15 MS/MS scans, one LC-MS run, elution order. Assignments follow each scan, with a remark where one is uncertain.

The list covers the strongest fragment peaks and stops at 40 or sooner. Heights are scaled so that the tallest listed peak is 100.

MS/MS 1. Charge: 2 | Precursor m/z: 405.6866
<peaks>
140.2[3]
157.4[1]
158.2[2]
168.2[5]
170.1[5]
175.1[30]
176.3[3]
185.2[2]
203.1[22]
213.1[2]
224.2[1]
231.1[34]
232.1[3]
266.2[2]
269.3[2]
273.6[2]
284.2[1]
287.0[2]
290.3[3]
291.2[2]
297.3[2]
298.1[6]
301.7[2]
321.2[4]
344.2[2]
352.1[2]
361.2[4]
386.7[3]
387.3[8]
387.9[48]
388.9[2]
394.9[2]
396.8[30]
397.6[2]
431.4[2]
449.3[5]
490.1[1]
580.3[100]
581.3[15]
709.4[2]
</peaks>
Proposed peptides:
1. TEMQSSK (95%)
Fragment annotation:
203.1  a2+
231.1  b2+
321.2  y3+
396.8  precursor-H2O++
449.3  y4+
580.3  y5+
581.3  y5+ isotope
709.4  y6+

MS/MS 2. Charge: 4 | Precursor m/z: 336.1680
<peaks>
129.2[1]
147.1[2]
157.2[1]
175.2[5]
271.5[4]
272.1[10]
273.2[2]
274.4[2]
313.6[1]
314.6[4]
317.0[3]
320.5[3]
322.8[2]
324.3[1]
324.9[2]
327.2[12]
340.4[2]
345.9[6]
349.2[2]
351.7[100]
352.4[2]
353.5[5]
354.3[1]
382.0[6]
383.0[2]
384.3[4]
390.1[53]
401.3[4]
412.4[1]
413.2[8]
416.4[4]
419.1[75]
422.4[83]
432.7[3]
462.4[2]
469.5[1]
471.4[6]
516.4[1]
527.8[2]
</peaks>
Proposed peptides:
1. SSN[Deamidated]NRHEDLLR (50%)
2. SSNN[Deamidated]RHEDLLR (40%)
Same sequence; the site is what is uncertain.
Fragment annotation (top candidate):
147.1  a2+
351.7  y8+++
390.1  y9+++ or b10+++
401.3  y3+
413.2  y10-H2O+++ or b7++
419.1  y10+++
471.4  b8++

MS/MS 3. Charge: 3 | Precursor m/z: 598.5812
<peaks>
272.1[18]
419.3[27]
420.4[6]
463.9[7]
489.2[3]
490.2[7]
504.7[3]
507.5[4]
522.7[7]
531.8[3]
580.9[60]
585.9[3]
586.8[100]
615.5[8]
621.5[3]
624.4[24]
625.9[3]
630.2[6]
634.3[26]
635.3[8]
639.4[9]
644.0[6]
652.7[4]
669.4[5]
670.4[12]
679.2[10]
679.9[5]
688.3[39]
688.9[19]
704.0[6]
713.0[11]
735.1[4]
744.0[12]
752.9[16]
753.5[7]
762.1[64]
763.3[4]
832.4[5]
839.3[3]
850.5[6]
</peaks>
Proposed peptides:
1. RSS[Phospho]EESTSSESGAFPR (35%)
2. RS[Phospho]SEESTSSESGAFPR (30%)
3. RSSEES[Phospho]TSSESGAFPR (15%)
4. RSSEESTS[Phospho]SESGAFPR (5%)
Same sequence; the site is what is uncertain.
Fragment annotation (top candidate):
272.1  y2+
419.3  y3+
420.4  y3+ isotope
490.2  y4+
531.8  b10-H3PO4++
580.9  b10++
624.4  b11++
634.3  y6+
635.3  y6+ isotope
639.4  b13-H3PO4++
652.7  b12++
669.4  b5+
679.2  b13-H2O++
688.3  b13++
713.0  b14-H3PO4++
752.9  b14-H2O++
762.1  b14++
763.3  y7+
832.4  y8-H2O+
839.3  b7-H2O+
850.5  y8+

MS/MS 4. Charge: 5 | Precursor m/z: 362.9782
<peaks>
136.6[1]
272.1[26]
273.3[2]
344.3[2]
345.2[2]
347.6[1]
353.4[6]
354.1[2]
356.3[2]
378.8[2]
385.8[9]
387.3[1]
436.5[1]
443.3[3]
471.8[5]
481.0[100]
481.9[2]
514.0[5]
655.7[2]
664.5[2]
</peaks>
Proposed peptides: unassigned

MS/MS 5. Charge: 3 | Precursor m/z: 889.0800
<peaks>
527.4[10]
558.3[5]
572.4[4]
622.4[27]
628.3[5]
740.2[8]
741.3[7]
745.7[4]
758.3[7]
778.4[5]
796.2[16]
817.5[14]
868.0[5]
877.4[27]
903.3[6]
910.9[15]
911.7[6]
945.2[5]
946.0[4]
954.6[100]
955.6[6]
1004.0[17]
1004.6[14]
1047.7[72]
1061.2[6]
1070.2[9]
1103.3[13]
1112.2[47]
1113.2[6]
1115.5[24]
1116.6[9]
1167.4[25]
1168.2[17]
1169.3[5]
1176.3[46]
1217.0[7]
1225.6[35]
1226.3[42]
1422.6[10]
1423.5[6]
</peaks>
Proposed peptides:
1. SQVQESVSN[Deamidated]DTM[Oxidation]VKPDSSTTPTPGR (75%)
2. none of these (25%)
Fragment annotation:
527.4  y5+
558.3  y11++
572.4  b5+
622.4  y12++
628.3  y6+
740.2  b7-H2O+
758.3  b7+
796.2  y15++
817.5  y23+++
903.3  y9+
910.9  y17++
954.6  y18++
1004.0  y19++
1047.7  y20++
1070.2  b20++
1112.2  y21++
1115.5  y11+
1116.6  y11+ isotope
1167.4  y22-NH3++ or y22-H2O++
1176.3  y22++
1225.6  y23++
1422.6  b13+
1423.5  b13+ isotope

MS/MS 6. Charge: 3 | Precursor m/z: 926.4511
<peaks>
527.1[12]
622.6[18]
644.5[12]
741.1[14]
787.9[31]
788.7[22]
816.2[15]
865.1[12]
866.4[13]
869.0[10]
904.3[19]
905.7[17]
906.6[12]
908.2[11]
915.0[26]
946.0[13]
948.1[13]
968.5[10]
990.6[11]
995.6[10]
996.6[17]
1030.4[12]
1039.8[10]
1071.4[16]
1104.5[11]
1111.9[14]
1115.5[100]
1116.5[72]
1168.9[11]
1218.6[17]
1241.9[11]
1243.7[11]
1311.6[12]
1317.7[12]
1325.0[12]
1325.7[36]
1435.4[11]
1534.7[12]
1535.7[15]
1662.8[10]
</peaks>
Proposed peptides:
1. KSQ[Deamidated]VQESVSNDTMVKPDSSTTPTPGR (45%)
2. KSQVQ[Deamidated]ESVSNDTMVKPDSSTTPTPGR (30%)
3. KSQVQESVSN[Deamidated]DTMVKPDSSTTPTPGR (10%)
4. none of these (15%)
Fragment annotation (top candidate):
527.1  y5+
622.6  y12++
787.9  y15++
816.2  y8+
946.0  y18++
995.6  y19++
1071.4  b10-NH3+
1115.5  y11+
1116.5  y11+ isotope
1243.7  y12+
1325.0  y25++
1435.4  b13+
1534.7  b14+
1662.8  b15+

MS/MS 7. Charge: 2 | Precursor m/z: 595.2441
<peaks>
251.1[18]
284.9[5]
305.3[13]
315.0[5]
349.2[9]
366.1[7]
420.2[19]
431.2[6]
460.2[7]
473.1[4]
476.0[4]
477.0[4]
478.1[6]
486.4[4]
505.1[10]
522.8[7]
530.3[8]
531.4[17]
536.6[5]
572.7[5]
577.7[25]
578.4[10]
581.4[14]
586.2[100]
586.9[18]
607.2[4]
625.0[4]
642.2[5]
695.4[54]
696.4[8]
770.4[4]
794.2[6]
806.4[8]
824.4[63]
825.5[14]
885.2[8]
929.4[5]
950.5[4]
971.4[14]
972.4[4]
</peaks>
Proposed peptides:
1. W[Dioxidation]M[Oxidation]EFQDSAK (90%)
Fragment annotation:
305.3  y3+
366.1  b2+
420.2  y4+
486.4  y8++
530.3  y5-H2O+
586.2  precursor-H2O++
642.2  b4+
695.4  y6+
696.4  y6+ isotope
770.4  b5+
806.4  y7-H2O+
824.4  y7+
825.5  y7+ isotope
885.2  b6+
971.4  y8+

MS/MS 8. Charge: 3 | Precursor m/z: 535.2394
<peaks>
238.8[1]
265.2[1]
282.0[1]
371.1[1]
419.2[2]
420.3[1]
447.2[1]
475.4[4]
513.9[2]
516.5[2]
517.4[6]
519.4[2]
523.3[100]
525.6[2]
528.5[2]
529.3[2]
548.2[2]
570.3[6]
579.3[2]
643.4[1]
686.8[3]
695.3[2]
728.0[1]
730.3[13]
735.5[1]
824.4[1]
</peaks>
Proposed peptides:
1. GSSSKWM[Oxidation]EFQDSAK (65%)
2. GSSSKW[Oxidation]MEFQDSAK (10%)
3. none of these (25%)
Same sequence; the site is what is uncertain.
Fragment annotation (top candidate):
548.2  y5+
570.3  y9-H2O++
686.8  y11++
695.3  y6+
730.3  y12++

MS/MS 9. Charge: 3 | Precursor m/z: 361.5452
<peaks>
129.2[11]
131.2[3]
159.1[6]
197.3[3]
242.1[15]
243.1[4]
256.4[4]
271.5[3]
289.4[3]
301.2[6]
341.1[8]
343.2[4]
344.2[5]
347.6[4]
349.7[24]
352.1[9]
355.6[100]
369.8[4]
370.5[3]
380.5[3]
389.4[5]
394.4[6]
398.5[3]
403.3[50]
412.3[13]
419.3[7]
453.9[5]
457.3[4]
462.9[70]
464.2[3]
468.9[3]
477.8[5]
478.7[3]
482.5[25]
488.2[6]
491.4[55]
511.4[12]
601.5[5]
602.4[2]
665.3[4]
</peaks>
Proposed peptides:
1. TGSVHLVELK (99%)
Fragment annotation:
129.2  y1-H2O+
159.1  b2+
242.1  b5++
355.6  precursor-H2O+++
389.4  y3+
403.3  b8-H2O++
412.3  b8++
462.9  y8++
468.9  b9++
482.5  y9-H2O++ or b5+
491.4  y9++
601.5  y5+

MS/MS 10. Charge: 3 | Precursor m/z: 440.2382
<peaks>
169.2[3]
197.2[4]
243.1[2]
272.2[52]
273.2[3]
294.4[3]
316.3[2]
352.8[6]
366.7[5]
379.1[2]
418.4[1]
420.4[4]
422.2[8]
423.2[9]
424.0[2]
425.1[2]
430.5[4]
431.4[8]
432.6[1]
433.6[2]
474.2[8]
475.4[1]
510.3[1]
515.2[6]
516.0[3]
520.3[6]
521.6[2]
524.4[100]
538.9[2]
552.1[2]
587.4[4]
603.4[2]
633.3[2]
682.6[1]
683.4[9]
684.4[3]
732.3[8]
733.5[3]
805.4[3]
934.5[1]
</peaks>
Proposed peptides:
1. IEKN[Deamidated]FVISDPR (95%)
Fragment annotation:
272.2  y2+
294.4  y5++
366.7  b6++
423.2  b7++
474.2  y4+
475.4  y4+ isotope
524.4  b9++
538.9  y9++
587.4  y5+
633.3  b5+
732.3  b6+
733.5  b6+ isotope

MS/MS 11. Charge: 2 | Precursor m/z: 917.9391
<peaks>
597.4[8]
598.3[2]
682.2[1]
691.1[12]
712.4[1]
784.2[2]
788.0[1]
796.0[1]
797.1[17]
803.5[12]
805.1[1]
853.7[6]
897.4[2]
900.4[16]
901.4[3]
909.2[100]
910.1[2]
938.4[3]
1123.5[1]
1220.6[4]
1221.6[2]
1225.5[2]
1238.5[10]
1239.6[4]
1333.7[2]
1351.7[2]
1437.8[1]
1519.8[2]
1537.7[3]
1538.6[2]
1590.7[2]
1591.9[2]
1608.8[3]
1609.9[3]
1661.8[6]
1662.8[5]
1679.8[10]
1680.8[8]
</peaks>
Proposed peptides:
1. ELPDANTRPEDLWAAH (99%)
Fragment annotation:
597.4  y5+
598.3  y5+ isotope
691.1  y12++
712.4  y6+
797.1  y14++
897.4  b8+
909.2  precursor-H2O++
938.4  y8+
1123.5  b10+
1220.6  b11-H2O+
1238.5  b11+
1239.6  b11+ isotope
1351.7  b12+
1537.7  b13+
1538.6  b13+ isotope
1590.7  b14-H2O+
1608.8  b14+
1609.9  b14+ isotope
1661.8  b15-H2O+
1679.8  b15+
1680.8  b15+ isotope

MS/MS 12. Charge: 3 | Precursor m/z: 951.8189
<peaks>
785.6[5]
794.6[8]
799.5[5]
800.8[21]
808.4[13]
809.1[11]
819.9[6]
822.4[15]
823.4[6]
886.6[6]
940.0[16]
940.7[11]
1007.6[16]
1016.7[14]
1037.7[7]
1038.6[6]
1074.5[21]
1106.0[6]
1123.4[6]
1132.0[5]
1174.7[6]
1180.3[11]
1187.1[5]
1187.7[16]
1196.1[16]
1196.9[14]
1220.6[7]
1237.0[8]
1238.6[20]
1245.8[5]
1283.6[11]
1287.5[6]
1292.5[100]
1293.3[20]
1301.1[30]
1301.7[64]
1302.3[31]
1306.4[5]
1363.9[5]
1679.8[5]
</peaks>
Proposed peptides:
1. ELPDANTRPEDLWAAHSKPVYPLPH (90%)
Fragment annotation:
799.5  y14-H2O++
800.8  y21+++
808.4  y14++
822.4  y7+
823.4  y7+ isotope
1007.6  b18-H2O++
1016.7  b18++
1037.7  y9+
1123.4  b10+
1174.7  y10+
1187.1  b21-H2O++
1196.1  b21++
1220.6  b11-H2O+
1238.6  b11+
1245.8  y11+
1292.5  b23-H2O++
1301.1  b23++
1306.4  y23++
1679.8  b15+

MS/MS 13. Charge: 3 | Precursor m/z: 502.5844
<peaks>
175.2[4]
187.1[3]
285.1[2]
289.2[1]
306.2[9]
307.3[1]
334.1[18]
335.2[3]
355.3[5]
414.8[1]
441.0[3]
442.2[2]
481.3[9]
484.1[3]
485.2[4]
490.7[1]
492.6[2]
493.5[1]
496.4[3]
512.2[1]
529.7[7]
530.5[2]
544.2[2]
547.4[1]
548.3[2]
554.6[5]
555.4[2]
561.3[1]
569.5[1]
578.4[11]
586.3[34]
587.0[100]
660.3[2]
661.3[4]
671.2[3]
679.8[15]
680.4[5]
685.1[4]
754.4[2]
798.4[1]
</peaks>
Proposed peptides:
1. FWNIFHLQ[Deamidated]P[Oxidation]MR (35%)
2. FWNIFHLQ[Deamidated]PM[Oxidation]R (30%)
3. FWNLFHLQ[Deamidated]PM[Oxidation]R (30%)
Fragment annotation (top candidate):
175.2  y1+
306.2  y2+
334.1  b2+
529.7  y8++
548.3  y4+
587.0  y9++
661.3  y5+
679.8  y10++

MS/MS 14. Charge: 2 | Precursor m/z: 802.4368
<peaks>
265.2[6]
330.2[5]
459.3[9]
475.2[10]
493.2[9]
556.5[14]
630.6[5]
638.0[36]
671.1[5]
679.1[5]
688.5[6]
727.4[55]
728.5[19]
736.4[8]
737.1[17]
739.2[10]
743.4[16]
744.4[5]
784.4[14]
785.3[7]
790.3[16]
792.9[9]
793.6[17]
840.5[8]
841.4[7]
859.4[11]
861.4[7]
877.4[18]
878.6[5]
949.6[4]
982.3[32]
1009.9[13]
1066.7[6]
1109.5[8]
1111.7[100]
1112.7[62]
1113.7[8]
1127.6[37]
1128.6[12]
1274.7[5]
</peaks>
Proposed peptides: no peptide assigned

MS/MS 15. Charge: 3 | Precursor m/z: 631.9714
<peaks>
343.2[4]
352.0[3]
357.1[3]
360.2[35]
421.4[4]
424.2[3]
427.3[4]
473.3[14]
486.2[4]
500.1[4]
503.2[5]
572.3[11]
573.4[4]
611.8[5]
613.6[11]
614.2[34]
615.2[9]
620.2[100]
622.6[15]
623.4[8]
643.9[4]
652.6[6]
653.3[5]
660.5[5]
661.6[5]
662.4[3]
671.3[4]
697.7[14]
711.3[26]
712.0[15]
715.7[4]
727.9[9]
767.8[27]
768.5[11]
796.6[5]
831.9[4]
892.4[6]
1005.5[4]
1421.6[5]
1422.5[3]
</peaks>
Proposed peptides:
1. M[Oxidation]EPEELM[Oxidation]LSTEVIGQR (30%)
2. MEP[Oxidation]EELM[Oxidation]LSTEVIGQR (5%)
3. none of these (65%)
Same sequence; the site is what is uncertain.
Fragment annotation (top candidate):
343.2  y3-NH3+
360.2  y3+
473.3  y4+
503.2  b4+
572.3  y5+
573.4  y5+ isotope
614.2  b5-H2O+
615.2  b5-H2O+ isotope
711.3  b12++
767.8  b13++
796.6  b14++
892.4  b7+
1005.5  b8+
1421.6  b12+
1422.5  b12+ isotope

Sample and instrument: The analysed material came from Arabidopsis thaliana. Protease: trypsin. Tandem mass spectra were obtained on LTQ Orbitrap by means of CID fragmentation. MS2 resolution: low (0.5 m/z tolerance).